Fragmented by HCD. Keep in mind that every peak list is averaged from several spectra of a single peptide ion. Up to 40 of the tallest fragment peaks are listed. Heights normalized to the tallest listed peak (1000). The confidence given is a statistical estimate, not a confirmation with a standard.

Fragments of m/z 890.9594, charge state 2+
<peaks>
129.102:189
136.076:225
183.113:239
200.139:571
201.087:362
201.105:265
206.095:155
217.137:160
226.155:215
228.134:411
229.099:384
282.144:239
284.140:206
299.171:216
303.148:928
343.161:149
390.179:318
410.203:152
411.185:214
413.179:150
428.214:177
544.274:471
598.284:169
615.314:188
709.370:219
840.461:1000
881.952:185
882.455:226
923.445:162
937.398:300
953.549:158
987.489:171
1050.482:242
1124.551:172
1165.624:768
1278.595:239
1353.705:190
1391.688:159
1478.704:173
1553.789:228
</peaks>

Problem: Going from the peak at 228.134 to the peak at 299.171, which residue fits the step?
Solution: Spacing 71.037 -> alanine (A), residue mass 71.037.

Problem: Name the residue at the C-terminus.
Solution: That is leucine or isoleucine (L/I).

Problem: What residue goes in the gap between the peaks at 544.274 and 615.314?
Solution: The gap equals 71.040 and corresponds to alanine (A), which has a residue mass of 71.037.

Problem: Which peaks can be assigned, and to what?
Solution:
y4 544.274
y5 +A 615.314
y7 +PK 840.461
y8 +I 953.549
y10 +PD 1165.624
y12 +ST 1353.705
y14 +AE 1553.789
b2 +QV 228.134
b3 +A 299.171
b4 +E 428.214
b3-NH3 282.144
b4-H2O 410.203
b4-NH3 411.185
b6-H2O 598.284
b9-H2O 923.445
a2 200.139
parent-H2O++ 881.952
AE internal 201.087
PK internal 226.155
PW internal 284.140
PWE internal 413.179
PKAPWE internal 709.370
parent-H2O++ 13C 882.455

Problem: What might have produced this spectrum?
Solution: QVAESTPDIPKAPWEI
ID confidence: 99%

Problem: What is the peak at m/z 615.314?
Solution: Peak at m/z 615.314, assigned y5: the last 5 residues (APWEI), charge 1+.

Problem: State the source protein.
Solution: UPF0509 protein YciZ (yciZ, A5A614), residues 42 to 57.